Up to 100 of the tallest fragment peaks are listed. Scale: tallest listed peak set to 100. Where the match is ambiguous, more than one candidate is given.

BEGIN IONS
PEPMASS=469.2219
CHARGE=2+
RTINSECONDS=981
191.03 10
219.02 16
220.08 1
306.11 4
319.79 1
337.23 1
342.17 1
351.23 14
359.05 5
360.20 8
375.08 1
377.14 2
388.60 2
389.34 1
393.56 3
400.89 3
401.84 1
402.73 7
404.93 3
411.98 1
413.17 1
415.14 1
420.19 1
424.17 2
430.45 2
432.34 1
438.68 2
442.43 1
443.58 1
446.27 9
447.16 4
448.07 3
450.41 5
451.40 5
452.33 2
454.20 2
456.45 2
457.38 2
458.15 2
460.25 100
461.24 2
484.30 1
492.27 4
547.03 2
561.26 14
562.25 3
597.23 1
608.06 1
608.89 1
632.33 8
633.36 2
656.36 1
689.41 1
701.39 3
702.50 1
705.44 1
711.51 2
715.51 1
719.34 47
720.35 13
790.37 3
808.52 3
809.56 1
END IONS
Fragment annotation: 446.27 = y4; 561.26 = y5; 632.33 = y6; 719.34 = y7; 790.37 = y8; 219.02 = b2; 306.11 = b3; 492.27 = b5; 402.73 = b8(2+); 701.39 = y7-H2O; 351.23 = y7-H2O(2+); 191.03 = a2; 360.20 = y7(2+) or b4-NH3; 460.25 = parent-H2O(2+); 562.25 = y5 isotope; 633.36 = y6 isotope; 702.50 = y7-H2O isotope; 720.35 = y7 isotope
Best match: FASADGRVD
Assignment confidence: near certain
Runners-up: n/a
Theoretical neutral mass: 936.4301 Da
Precursor mass error: -0.9 ppm
Bonds covered: 6 of 8
Termini: one end was not made by the enzyme

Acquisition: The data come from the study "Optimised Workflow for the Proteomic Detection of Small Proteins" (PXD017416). Sample origin: Bacillus subtilis subsp. subtilis str. 168. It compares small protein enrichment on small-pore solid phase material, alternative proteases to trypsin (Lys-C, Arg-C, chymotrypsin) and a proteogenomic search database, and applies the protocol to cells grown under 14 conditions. The digestion used trypsin. Dissociation method: CID. Fragment tolerance: 0.5 m/z.